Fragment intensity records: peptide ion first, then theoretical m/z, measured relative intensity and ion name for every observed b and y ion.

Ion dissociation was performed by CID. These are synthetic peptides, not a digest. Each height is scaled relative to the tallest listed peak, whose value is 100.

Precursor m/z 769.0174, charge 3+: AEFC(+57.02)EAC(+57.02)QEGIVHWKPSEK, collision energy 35
	276.16 [1] y2
	348.16 [5] b3
	363.19 [2] y3
	456.24 [5] y7 2+
	460.24 [9] y4
	505.77 [4] y8 2+
	508.19 [9] b4
	562.32 [6] y9 2+
	588.34 [8] y5
	590.83 [13] y10 2+
	637.23 [6] b5
	655.35 [19] y11 2+
	708.27 [11] b6
	719.38 [18] y12 2+
	774.41 [3] y6
	799.39 [34] y13 2+
	834.91 [70] y14 2+
	859.36 [5] b14 2+
	899.43 [87] y15 2+
	911.47 [10] y7
	923.41 [6] b15 2+
	971.93 [6] b16 2+
	996.35 [2] b8
	1010.54 [3] y8
	1015.45 [2] b17 2+
	1052.98 [100] y17 2+
	1079.97 [6] b18 2+
	1117.50 [4] y18 2+
	1125.40 [4] b9
	1180.65 [2] y10
	1182.42 [2] b10
	1295.50 [2] b11
	1309.69 [1] y11
	1394.57 [1] b12
	1437.75 [1] y12
	1531.63 [1] b13

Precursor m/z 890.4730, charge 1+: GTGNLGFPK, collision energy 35
	330.14 [5] b4
	391.23 [31] y3
	443.22 [16] b5
	448.26 [62] y4
	500.25 [10] b6
	561.34 [36] y5
	647.31 [100] b7
	675.38 [11] y6
	732.40 [33] y7
	744.37 [7] b8
	833.45 [4] y8

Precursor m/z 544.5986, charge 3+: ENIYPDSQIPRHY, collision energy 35
	182.08 [2] y1
	238.12 [1] y3 2+
	244.09 [1] b2
	286.65 [1] y4 2+
	319.14 [1] y2
	343.19 [1] y5 2+
	357.18 [2] b3
	407.22 [1] y6 2+
	450.74 [6] y7 2+
	475.24 [4] y3
	508.25 [3] y8 2+
	520.24 [1] b4
	556.78 [100] y9 2+
	572.29 [5] y4
	617.29 [7] b5
	638.31 [31] y10 2+
	685.38 [1] y5
	694.85 [10] y11 2+
	732.32 [1] b6
	751.87 [1] y12 2+
	813.44 [1] y6
	900.47 [1] y7
	947.41 [1] b8
	1015.50 [1] y8
	1060.49 [1] b9
	1112.55 [1] y9

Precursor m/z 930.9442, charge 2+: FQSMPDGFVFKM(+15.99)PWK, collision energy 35
	276.13 [7] b2
	333.19 [2] y2
	363.17 [12] b3
	430.24 [14] y3
	476.26 [11] y7 2+
	494.21 [7] b4
	577.28 [9] y4
	578.30 [5] y9 2+
	591.26 [1] b5
	642.81 [1] b11 2+
	684.34 [25] y11 2+
	705.38 [9] y5
	706.29 [11] b6
	716.33 [3] b12 2+
	749.86 [15] y12 2+
	763.31 [2] b7
	793.38 [37] y13 2+
	852.44 [18] y6
	857.41 [7] y14 2+
	857.89 [7] b14 2+
	910.38 [8] b8
	951.51 [12] y7
	1009.44 [5] b9
	1098.58 [6] y8
	1155.60 [48] y9
	1156.51 [17] b10
	1270.63 [5] y10
	1284.61 [7] b11
	1367.68 [100] y11
	1431.64 [14] b12
	1498.72 [5] y12
	1528.70 [1] b13
	1585.75 [16] y13
	1713.81 [1] y14
	1714.78 [2] b14

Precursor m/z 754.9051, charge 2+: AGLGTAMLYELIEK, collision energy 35
	242.15 [3] b3
	276.16 [8] y2
	299.17 [3] b4
	389.24 [19] y3
	400.22 [6] b5
	454.26 [7] y7 2+
	471.26 [11] b6
	502.32 [25] y4
	519.78 [1] y8 2+
	555.30 [2] y9 2+
	602.30 [12] b7
	631.37 [32] y5
	634.33 [3] y11 2+
	690.88 [23] y12 2+
	715.38 [22] b8
	719.39 [7] y13 2+
	794.43 [100] y6
	878.44 [9] b9
	907.51 [67] y7
	1007.49 [10] b10
	1038.55 [97] y8
	1109.59 [61] y9
	1120.57 [16] b11
	1210.64 [18] y10
	1233.65 [12] b12
	1267.66 [29] y11
	1362.70 [7] b13
	1380.74 [1] y12
	1437.77 [1] y13

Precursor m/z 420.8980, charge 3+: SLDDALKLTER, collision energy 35
	152.58 [1] y2 2+
	175.12 [4] y1
	201.12 [100] b2
	203.11 [1] y3 2+
	259.65 [4] y4 2+
	304.16 [5] y2
	316.15 [10] b3
	323.70 [15] y5 2+
	372.20 [3] b7 2+
	380.24 [8] y6 2+
	405.21 [26] y3
	415.76 [1] y7 2+
	428.74 [1] b8 2+
	431.18 [3] b4
	473.27 [57] y8 2+
	479.27 [2] b9 2+
	502.21 [2] b5
	518.29 [19] y4
	530.79 [12] y9 2+
	587.33 [58] y10 2+
	615.30 [5] b6
	646.39 [5] y5
	743.39 [3] b7
	759.47 [1] y6
	830.51 [1] y7
	856.48 [1] b8
	957.53 [1] b9

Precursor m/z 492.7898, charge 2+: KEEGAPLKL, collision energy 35
	235.67 [1] y4 2+
	258.13 [3] b5 2+
	258.14 [3] b2
	260.20 [15] y2
	306.65 [1] b6 2+
	363.20 [1] b7 2+
	364.22 [1] y7 2+
	373.28 [1] y3
	387.19 [5] b3
	427.24 [9] b8 2+
	428.74 [1] y8 2+
	444.21 [1] b4
	470.33 [21] y4
	515.25 [19] b5
	541.37 [1] y5
	598.39 [9] y6
	612.30 [4] b6
	725.38 [100] b7
	727.43 [16] y7
	853.48 [13] b8
	856.48 [29] y8

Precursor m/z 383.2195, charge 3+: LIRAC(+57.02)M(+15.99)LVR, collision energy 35
	175.12 [4] y1
	192.14 [1] b3 2+
	194.14 [1] y3 2+
	227.18 [7] b2
	267.66 [2] y4 2+
	274.19 [9] y2
	307.68 [4] b5 2+
	347.67 [2] y5 2+
	387.27 [2] y3
	437.74 [2] b7 2+
	454.31 [1] b4
	461.24 [100] y7 2+
	487.27 [1] b8 2+
	517.78 [60] y8 2+
	534.31 [6] y4
	614.34 [2] b5
	694.34 [1] y5
	761.38 [1] b6
	765.37 [1] y6
	874.46 [1] b7
	973.53 [1] b8

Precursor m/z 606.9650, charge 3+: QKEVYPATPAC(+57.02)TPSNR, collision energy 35
	175.12 [1] y1
	237.13 [1] y4 2+
	243.14 [1] b4 2+
	257.16 [1] b2
	289.16 [1] y2
	324.67 [1] b5 2+
	367.67 [3] y6 2+
	373.20 [2] b6 2+
	376.19 [2] y3
	386.20 [1] b3
	403.18 [1] y7 2+
	408.72 [3] b7 2+
	451.71 [100] y8 2+
	459.24 [29] b8 2+
	473.25 [16] y4
	485.27 [4] b4
	502.23 [23] y9 2+
	537.75 [1] y10 2+
	543.28 [11] b10 2+
	574.29 [11] y5
	586.28 [24] y11 2+
	623.30 [4] b11 2+
	648.34 [9] b5
	667.81 [5] y12 2+
	673.82 [7] b12 2+
	717.35 [3] y13 2+
	722.35 [1] b13 2+
	734.33 [12] y6
	745.39 [1] b6
	781.87 [2] y14 2+
	805.36 [4] y7
	816.43 [9] b7
	822.89 [3] b15 2+
	902.41 [33] y8
	917.47 [37] b8
	1003.46 [2] y9
	1074.50 [1] y10
	1085.56 [2] b10
	1171.55 [1] y11
	1245.59 [1] b11
	1346.64 [1] b12

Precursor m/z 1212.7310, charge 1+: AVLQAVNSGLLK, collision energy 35
	373.28 [2] y3
	412.26 [15] b4
	430.30 [13] y4
	483.29 [34] b5
	517.33 [45] y5
	582.36 [35] b6
	631.38 [100] y6
	696.40 [10] b7
	730.45 [60] y7
	783.44 [32] b8
	801.48 [59] y8
	840.46 [23] b9
	929.54 [19] y9
	953.54 [57] b10
	1042.63 [67] y10
	1066.63 [28] b11
	1141.69 [3] y11

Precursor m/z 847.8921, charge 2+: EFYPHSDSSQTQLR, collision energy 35
	277.12 [2] b2
	288.20 [1] y2
	410.22 [1] y7 2+
	416.26 [2] y3
	440.18 [1] b3
	467.73 [1] y8 2+
	482.20 [1] b8 2+
	511.25 [1] y9 2+
	517.31 [5] y4
	525.71 [1] b9 2+
	537.23 [1] b4
	579.78 [24] y10 2+
	589.74 [1] b10 2+
	628.30 [100] y11 2+
	640.26 [1] b11 2+
	645.37 [2] y5
	674.29 [4] b5
	704.29 [1] b12 2+
	709.84 [21] y12 2+
	732.40 [5] y6
	761.33 [4] b6
	783.37 [11] y13 2+
	819.43 [17] y7
	876.35 [3] b7
	934.46 [14] y8
	963.38 [1] b8
	1021.49 [32] y9
	1050.42 [1] b9
	1158.55 [7] y10
	1178.47 [1] b10
	1255.60 [25] y11
	1279.52 [1] b11
	1407.58 [1] b12
	1418.67 [1] y12
	1520.67 [2] b13
	1565.73 [1] y13

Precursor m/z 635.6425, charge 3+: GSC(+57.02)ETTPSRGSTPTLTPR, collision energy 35
	187.11 [1] y3 2+
	272.17 [7] y2
	294.18 [4] y5 2+
	305.09 [6] b3
	342.71 [67] y6 2+
	373.22 [12] y3
	393.23 [13] y7 2+
	434.13 [17] b4
	465.26 [1] y9 2+
	486.30 [12] y4
	488.71 [8] b9 2+
	517.22 [14] b10 2+
	535.18 [17] b5
	543.31 [11] y10 2+
	560.74 [16] b11 2+
	611.26 [83] b12 2+
	636.23 [1] b6
	659.79 [4] b13 2+
	684.40 [100] y6
	685.87 [76] y13 2+
	710.31 [24] b14 2+
	733.28 [1] b7
	736.40 [94] y14 2+
	766.85 [11] b15 2+
	785.45 [12] y7
	800.92 [67] y15 2+
	817.38 [3] b16 2+
	865.90 [1] b17 2+
	872.48 [9] y8
	880.93 [18] y16 2+
	929.51 [16] y9
	976.42 [1] b9
	1033.44 [3] b10
	1085.61 [1] y10
	1120.47 [5] b11
	1172.64 [1] y11
	1221.52 [30] b12